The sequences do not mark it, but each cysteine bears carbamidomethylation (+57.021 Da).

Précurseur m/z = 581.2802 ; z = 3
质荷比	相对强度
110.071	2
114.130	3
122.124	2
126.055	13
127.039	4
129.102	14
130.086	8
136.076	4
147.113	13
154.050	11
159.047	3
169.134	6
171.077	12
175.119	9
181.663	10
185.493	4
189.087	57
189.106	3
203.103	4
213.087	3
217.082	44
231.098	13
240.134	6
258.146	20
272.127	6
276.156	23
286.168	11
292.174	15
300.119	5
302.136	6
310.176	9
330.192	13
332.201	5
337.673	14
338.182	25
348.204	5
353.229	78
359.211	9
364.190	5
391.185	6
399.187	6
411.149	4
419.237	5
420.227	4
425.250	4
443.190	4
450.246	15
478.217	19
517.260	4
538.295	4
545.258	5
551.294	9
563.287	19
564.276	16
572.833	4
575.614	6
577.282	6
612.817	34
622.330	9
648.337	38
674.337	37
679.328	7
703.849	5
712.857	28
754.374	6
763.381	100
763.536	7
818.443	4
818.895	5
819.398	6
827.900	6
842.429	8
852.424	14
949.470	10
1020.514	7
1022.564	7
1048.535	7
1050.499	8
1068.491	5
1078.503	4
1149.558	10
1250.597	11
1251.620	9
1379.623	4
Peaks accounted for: [(147.113, "y1"), (276.156, "y2"), (391.185, "y3"), (478.217, "y4"), (577.282, "y5"), (674.337, "y6"), (337.673, "y6++"), (842.429, "y8"), (612.817, "y11++"), (648.337, "y12++"), (712.857, "y13++"), (763.381, "y14++"), (827.900, "y15++"), (217.082, "b2"), (1068.491, "b10"), (129.102, "y1-H2O"), (130.086, "y1-NH3"), (258.146, "y2-H2O"), (231.098, "y4-NH3++"), (364.190, "y7-H2O++"), (703.849, "y13-H2O++"), (754.374, "y14-H2O++"), (818.895, "y15-H2O++"), (819.398, "y15-NH3++"), (300.119, "b3-H2O"), (1050.499, "b10-H2O"), (189.087, "a2"), (575.614, "parent-NH3+++"), (302.136, "internal TEA"), (399.187, "internal TEAP"), (551.294, "internal PREPA")]
Candidate: SETEAPREPAPVSDEK - very strong
PTMs: none
Elemental formula: C72H116N20O30
Calculated mass: 1740.8166 Da
Precursor mass error: +1.2 ppm
Cleavages seen: 12 of 15
Protein: Aldehyde dehydrogenase (Rv0147, P96824)
Protein's organism: Mycobacterium tuberculosis
Measured neutral mass: 1740.819 Da

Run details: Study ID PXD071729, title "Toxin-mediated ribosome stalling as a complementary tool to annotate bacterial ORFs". The sample was taken from Mycobacterium tuberculosis H37Rv. The proteins had been digested by trypsin. What were the spectra measured on? Orbitrap Eclipse.